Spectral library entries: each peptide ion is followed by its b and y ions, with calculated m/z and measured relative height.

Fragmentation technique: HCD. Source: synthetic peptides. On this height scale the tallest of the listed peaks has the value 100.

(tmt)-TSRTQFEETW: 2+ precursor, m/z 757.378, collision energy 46
205.10|100 "y1"
306.14|32 "y2"
331.22|63 "b1"
402.23|18 "b5^2"
418.25|38 "b2"
475.77|7 "b6^2"
540.29|31 "b7^2"
574.35|13 "b3"
604.81|6 "b8^2"
675.40|68 "b4"
803.46|13 "b5"
1079.57|12 "b7"
1208.61|7 "b8"

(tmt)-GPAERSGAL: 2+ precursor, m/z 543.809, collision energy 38
132.10|67 "y1"
203.14|49 "y2"
260.16|11 "y3"
287.19|91 "b1"
370.72|98 "b5^2"
400.72|11 "y8^2"
414.23|23 "b6^2"
442.74|21 "b7^2"
455.28|82 "b3"
478.26|66 "b8^2"
503.29|82 "y5"
584.32|100 "b4"
632.34|14 "y6"
703.37|14 "y7"
800.43|100 "y8"

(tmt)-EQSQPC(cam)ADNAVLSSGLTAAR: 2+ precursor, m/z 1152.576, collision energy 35
175.12|22 "y1"
246.16|4 "y2"
317.19|6 "y3"
359.21|48 "b1"
418.24|7 "y4"
487.27|39 "b2"
531.32|3 "y5"
574.30|46 "b3"
588.35|10 "y6"
673.36|3 "y14^2"
675.38|16 "y7"
702.36|100 "b4"
762.41|22 "y8"
799.41|3 "b5"
801.90|2 "y16^2"
875.49|22 "y9"
959.45|9 "b6"
974.56|14 "y10"
1030.48|7 "b7"
1045.60|15 "y11"
1145.51|29 "b8"
1159.64|74 "y12"
1259.55|8 "b9"
1274.67|14 "y13"
1330.59|16 "b10"
1345.71|13 "y14"
1429.66|15 "b11"
1505.74|9 "y15"
1542.74|7 "b12"
1602.79|95 "y16"
1629.77|3 "b13"
1730.85|8 "y17"
1773.83|1 "b15"
1817.88|14 "y18"
1945.94|4 "y19"

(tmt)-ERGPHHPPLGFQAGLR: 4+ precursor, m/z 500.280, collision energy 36
175.12|16 "y1"
288.20|3 "y2"
315.17|6 "b6^3"
345.22|11 "y3"
347.52|10 "b7^3"
359.21|1 "b1"
379.88|2 "b8^3"
403.73|18 "b5^2"
416.26|31 "y4"
417.57|4 "b9^3"
436.58|3 "b10^3"
472.26|100 "b6^2"
476.26|4 "y13^3"
479.78|5 "y9^2"
485.60|1 "b11^3"
515.31|1 "b2"
520.78|14 "b7^2"
528.30|15 "y10^2"
544.32|20 "y5"
572.34|2 "b3"
625.85|5 "b9^2"
654.36|20 "b10^2"
669.39|2 "b4"
691.39|6 "y6"
713.89|7 "y13^2"
727.90|6 "b11^2"
748.41|28 "y7"
806.45|15 "b5"
861.49|9 "y8"
943.51|13 "b6"
958.55|10 "y9"
1055.60|1 "y10"

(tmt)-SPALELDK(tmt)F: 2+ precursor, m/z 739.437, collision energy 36
317.20|88 "b1"
414.26|2 "b2"
485.29|27 "b3"
523.34|100 "y2"
581.34|4 "y8^2"
598.38|23 "b4"
638.37|21 "y3"
656.90|7 "b8^2"
727.42|38 "b5"
751.46|29 "y4"
840.50|11 "b6"
880.50|22 "y5"
955.53|38 "b7"
993.58|13 "y6"
1064.62|8 "y7"
1161.67|45 "y8"

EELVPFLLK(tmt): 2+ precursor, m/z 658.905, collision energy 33
259.09|33 "b2"
372.18|38 "b3"
376.28|17 "y1"
423.79|20 "y5^2"
471.24|3 "b4"
473.32|3 "y6^2"
489.36|18 "y2"
602.44|15 "y3"
749.51|5 "y4"
846.57|100 "y5"
945.63|2 "y6"

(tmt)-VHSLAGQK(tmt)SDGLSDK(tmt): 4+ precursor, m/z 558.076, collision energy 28
233.65|12 "b2^2"
277.17|47 "b3^2"
289.67|12 "y3^2"
329.24|6 "b1"
333.71|53 "b4^2"
369.23|53 "b5^2"
376.28|35 "y1"
397.74|12 "b6^2"
427.27|35 "b8^3"
456.28|6 "b9^3"
461.77|18 "b7^2"
466.30|18 "b2"
491.30|35 "y2"
494.62|29 "b10^3"
513.63|65 "b11^3"
551.32|29 "b12^3"
553.33|29 "b3"
578.33|100 "y3"
580.33|18 "b13^3"
640.40|6 "b8^2"
654.38|18 "y8^2"
666.41|6 "b4"
691.42|6 "y4"
718.41|12 "y9^2"
741.43|6 "b10^2"
746.92|47 "y10^2"
748.44|24 "y5"
769.94|18 "b11^2"
782.44|47 "y11^2"
826.48|12 "b12^2"
950.50|6 "y7"

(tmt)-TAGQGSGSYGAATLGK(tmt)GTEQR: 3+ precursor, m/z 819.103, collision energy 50
175.12|96 "y1"
303.18|96 "y2"
331.22|100 "b1"
402.26|90 "b2"
432.22|8 "y3"
459.28|96 "b3"
533.27|11 "y4"
559.33|48 "y8^2"
587.34|78 "b4"
590.29|26 "y5"
644.36|64 "b5"
645.37|24 "y10^2"
731.39|35 "b6"
788.41|43 "b7"
875.44|61 "b8"
1004.57|19 "y7"
1038.51|8 "b9"
1095.53|15 "b10"
1117.65|12 "y8"
1166.56|11 "b11"
1218.70|8 "y9"
1417.80|8 "y12"